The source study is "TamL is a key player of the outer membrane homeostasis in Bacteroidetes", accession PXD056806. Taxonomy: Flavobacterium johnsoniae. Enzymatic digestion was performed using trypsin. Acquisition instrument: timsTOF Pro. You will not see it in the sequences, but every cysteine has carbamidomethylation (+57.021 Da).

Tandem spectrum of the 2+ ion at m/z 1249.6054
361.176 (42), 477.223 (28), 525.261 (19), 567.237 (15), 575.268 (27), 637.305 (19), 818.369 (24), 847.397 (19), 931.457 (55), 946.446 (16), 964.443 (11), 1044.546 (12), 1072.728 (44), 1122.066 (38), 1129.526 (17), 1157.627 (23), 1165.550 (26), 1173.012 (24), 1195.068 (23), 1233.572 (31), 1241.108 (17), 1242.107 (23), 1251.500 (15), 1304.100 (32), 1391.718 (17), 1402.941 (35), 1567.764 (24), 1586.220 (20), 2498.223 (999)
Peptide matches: {"GISYSQTQNGAYALILNEVDGER": 0.90}
Monoisotopic mass: 2497.2085 Da
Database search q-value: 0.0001
Order not fixed by the main ion series: G1-A11, Y12-A13, N17-E18, V19-D20, G21-R23
Assignments: {"361.18": "y3", "575.27": "y5", "818.37": "y7", "847.40": "b8-H2O", "931.46": "y8", "1044.55": "y9", "1157.63": "y10", "1241.11": "precursor-NH3++", "1391.72": "y12", "1567.76": "b15", "2498.22": "precursor"}